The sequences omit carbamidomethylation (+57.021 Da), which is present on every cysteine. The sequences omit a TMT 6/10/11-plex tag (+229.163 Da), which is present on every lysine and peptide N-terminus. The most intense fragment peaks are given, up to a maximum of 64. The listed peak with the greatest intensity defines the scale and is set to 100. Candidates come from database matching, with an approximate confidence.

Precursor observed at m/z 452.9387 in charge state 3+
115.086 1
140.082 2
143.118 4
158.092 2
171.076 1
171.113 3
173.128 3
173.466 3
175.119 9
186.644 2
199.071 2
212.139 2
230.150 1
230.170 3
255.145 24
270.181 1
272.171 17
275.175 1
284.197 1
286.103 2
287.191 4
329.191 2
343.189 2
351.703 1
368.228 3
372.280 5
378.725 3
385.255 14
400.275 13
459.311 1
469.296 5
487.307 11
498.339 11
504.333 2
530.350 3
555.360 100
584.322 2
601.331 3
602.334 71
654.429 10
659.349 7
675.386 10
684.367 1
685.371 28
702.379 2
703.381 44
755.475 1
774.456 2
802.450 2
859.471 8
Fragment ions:
m/z 175.119: y1 +R
m/z 272.171: y2 +P
m/z 385.255: y3 +L
m/z 498.339: y4 +L
m/z 555.360: y5 +G
m/z 654.429: y6 +V
m/z 755.475: y7 +T
m/z 287.191: b1 +G
m/z 400.275: b2 +I
m/z 487.307: b3 +S
m/z 602.334: b4 +D
m/z 703.381: b5 +T
m/z 802.450: b6 +V
m/z 859.471: b7 +G
m/z 158.092: y1-NH3
m/z 255.145: y2-NH3
m/z 368.228: y3-NH3
m/z 469.296: b3-H2O
m/z 584.322: b4-H2O
m/z 685.371: b5-H2O
m/z 372.280: a2
m/z 459.311: a3
m/z 675.386: a5
m/z 774.456: a6
m/z 143.118: int. GL-CO
m/z 171.113: int. GL
m/z 270.181: int. VGL
m/z 284.197: int. GLL
m/z 230.170: whole tag
Likeliest peptide: GISDTVGLLPR
How sure: 99%
Modifications: only the fixed ones; Formula: C57[13C]4H106N15[15N]O18; Monoisotopic mass: 1355.7976 Da; Cleavages seen: 10 of 10; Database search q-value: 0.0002; Species: Chaetomium thermophilum; Order not shown by the fragments: none

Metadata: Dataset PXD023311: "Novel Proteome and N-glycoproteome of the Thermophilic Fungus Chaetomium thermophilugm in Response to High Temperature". Organism of origin: Thermochaetoides thermophila. Sample conditions: strain: CGMCC 3.17990; material: mycelium; medium: CCM medium; time: 3 days growth; temperature: 30, 50 and 55 °C mixed in one TMT set; fraction: 15. The peptides result from digestion with trypsin. The instrument in this experiment was Q Exactive Plus; ions were fragmented by HCD.